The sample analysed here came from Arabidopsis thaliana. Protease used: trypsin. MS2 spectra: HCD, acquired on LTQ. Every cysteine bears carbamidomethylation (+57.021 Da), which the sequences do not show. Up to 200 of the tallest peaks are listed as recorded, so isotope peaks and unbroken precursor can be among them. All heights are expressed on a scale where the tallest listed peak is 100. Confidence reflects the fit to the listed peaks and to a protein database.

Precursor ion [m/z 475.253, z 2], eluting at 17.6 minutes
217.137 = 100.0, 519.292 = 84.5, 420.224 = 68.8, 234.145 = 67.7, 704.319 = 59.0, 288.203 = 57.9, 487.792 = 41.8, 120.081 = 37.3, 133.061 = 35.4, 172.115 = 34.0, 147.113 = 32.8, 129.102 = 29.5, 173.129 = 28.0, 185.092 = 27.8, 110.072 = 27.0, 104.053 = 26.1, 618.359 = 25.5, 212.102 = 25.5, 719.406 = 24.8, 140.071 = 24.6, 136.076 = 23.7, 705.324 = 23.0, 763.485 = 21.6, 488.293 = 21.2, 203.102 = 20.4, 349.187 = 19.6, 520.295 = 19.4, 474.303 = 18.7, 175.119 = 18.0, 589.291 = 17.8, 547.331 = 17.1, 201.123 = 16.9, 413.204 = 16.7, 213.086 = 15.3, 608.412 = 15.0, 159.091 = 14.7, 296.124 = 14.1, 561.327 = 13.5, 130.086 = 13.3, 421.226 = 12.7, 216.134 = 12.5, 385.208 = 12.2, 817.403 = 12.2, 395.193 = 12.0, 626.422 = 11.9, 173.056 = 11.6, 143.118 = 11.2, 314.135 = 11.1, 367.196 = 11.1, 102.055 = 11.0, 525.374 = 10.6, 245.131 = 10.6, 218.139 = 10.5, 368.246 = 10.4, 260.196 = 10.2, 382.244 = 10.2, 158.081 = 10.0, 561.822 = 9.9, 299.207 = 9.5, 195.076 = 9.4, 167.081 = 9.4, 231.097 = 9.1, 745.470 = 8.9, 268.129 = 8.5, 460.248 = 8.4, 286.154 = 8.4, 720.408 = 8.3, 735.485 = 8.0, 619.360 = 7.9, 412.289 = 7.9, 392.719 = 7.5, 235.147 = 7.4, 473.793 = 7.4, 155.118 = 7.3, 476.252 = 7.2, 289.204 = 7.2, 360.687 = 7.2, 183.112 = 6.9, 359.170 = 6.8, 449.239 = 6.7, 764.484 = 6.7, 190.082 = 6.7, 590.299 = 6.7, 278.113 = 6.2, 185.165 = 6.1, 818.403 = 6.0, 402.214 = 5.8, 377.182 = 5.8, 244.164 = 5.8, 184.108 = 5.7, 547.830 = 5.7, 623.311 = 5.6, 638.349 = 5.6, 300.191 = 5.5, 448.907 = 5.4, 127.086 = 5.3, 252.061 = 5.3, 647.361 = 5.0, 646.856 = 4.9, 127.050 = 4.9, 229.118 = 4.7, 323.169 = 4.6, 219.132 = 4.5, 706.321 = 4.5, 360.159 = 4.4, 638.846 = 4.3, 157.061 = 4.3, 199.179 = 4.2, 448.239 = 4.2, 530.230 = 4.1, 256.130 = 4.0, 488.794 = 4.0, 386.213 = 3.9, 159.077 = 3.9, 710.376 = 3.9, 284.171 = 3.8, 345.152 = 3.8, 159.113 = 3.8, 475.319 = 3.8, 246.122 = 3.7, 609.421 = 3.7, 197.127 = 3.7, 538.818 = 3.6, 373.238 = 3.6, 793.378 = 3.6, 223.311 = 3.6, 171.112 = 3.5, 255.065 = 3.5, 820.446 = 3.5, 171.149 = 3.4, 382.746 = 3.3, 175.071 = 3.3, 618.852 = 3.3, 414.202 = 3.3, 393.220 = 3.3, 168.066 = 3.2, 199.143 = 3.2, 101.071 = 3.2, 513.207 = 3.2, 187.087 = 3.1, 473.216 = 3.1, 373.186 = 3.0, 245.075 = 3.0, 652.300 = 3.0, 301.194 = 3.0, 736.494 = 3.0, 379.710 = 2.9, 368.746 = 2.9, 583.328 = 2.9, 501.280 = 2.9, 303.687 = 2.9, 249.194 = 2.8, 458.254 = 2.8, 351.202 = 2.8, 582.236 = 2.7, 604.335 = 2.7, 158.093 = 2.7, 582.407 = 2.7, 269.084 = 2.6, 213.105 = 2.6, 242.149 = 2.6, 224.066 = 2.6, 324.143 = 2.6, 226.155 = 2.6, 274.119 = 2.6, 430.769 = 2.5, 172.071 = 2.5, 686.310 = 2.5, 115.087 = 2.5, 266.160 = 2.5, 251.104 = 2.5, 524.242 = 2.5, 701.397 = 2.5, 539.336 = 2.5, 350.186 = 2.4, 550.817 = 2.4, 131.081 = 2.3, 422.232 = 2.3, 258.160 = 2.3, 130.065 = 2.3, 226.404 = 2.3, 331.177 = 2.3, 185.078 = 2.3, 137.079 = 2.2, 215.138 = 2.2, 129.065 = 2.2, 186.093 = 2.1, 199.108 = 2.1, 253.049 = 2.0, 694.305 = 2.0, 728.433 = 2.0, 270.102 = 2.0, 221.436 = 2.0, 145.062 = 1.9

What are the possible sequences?
ETTVVWSK, 0.99

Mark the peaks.
102.055 is a1, 129.102 is y1-H2O, 130.086 is y1-NH3, 147.113 is y1, 159.091 is Imm-W, 203.102 is a2, 213.086 is b2-H2O, 216.134 is y2-H2O, 231.097 is b2, 234.145 is y2, 235.147 is y2 iso1, 300.191 is int. TVV, 314.135 is b3-H2O, 351.202 is y6-H2O++, 373.186 is int. VWS, 402.214 is y3-H2O, 413.204 is b4-H2O, 420.224 is y3, 421.226 is y3 iso1, 422.232 is y3 iso2, 501.280 is y4-H2O, 519.292 is y4, 520.295 is y4 iso1, 618.359 is y5, 619.360 is y5 iso1, 701.397 is y6-H2O, 719.406 is y6, 720.408 is y6 iso1

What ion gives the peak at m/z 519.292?
That's y4 at m/z 519.292, in other words the last 4 residues (VWSK), charge 1+.

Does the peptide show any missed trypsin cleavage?
Zero.

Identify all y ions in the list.
y1, y2, y3, y4, y5 and y6.

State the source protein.
Glycerol kinase (GLPK, Q9M8L4), residues 90 to 97 (other genes whose proteins hold it: 2).